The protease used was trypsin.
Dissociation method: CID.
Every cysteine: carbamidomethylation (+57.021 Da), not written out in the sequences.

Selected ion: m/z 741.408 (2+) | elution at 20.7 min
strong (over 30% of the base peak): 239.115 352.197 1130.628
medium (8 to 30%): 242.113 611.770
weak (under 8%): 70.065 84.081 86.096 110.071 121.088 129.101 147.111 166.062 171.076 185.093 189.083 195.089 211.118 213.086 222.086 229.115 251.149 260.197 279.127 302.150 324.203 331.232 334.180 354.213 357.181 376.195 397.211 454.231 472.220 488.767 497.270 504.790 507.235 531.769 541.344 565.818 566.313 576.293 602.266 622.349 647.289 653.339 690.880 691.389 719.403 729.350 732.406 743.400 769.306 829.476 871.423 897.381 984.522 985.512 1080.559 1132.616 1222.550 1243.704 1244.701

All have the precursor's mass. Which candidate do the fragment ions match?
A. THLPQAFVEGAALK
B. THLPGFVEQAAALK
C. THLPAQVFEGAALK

Option B. The matched b and y ions number 12 for A, 15 for B and 12 for C.

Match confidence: firm, 99%
Annotated peaks: [(147.111, "y1+"), (260.197, "y2+"), (331.232, "y3+"), (829.476, "y8+"), (488.767, "y9++"), (1130.628, "y11+"), (565.818, "y11++"), (1243.704, "y12+"), (622.349, "y12++"), (690.880, "y13++"), (239.115, "b2+"), (352.197, "b3+"), (653.339, "b6+"), (1080.559, "b10+"), (576.293, "b11++"), (129.101, "y1-H2O+"), (531.769, "b10-H2O++"), (211.118, "a2+"), (324.203, "a3+"), (732.406, "precursor-H2O++"), (251.149, "internal HL"), (302.150, "internal PGF"), (70.065, "immonium P"), (84.081, "immonium K-NH3"), (86.096, "immonium L/I"), (110.071, "immonium H"), (1244.701, "y12+ isotope")]